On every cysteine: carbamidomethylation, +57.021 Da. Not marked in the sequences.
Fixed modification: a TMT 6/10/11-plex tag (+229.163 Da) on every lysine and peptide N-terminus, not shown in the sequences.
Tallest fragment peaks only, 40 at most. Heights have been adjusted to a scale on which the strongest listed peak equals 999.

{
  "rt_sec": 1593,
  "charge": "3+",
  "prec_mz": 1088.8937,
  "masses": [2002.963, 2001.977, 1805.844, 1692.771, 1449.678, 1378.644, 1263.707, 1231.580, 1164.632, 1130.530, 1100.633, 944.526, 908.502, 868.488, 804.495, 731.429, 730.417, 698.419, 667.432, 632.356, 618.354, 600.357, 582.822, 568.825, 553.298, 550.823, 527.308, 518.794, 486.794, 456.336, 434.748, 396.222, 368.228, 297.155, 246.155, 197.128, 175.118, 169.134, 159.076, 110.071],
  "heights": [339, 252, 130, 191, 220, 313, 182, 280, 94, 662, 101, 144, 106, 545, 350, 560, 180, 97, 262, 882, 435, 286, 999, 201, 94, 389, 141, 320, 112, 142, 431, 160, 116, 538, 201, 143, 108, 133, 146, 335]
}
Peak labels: 110.071 imm(H) | 169.134 VP-CO internal | 175.118 y1 | 197.128 VP internal | 246.155 y2 | 297.155 PAQ internal | 396.222 PAQV internal | 434.748 b6++ | 518.794 b8++ | 553.298 PVINE internal | 582.822 b9++ | 632.356 b10++ | 667.432 b5-CH4SO | 730.417 b12++ | 731.429 b5 | 804.495 b6-CH4SO | 868.488 b6 | 908.502 b15++ | 1100.633 b9-CH4SO | 1130.530 y10 | 1164.632 b9 | 1231.580 y11 | 1263.707 b10 | 1378.644 y12 | 1449.678 y13 | 1692.771 y15 | 1805.844 y16 | 2001.977 y18
Likeliest peptide: GM[+15.9949]LAIHPAQVPVINEAFTPTEEEVAEAR (99%)
Modifications: oxidation on M2; Formula: C141[13C]4H231N36[15N]O46S; Mass error: -3.3 ppm; Observed mass: 3263.659 Da

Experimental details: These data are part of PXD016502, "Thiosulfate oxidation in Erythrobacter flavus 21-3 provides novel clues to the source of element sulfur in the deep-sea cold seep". Material from Qipengyuania flava was analysed. For digestion, trypsin was used. How were the spectra acquired? On Q Exactive Plus, using HCD.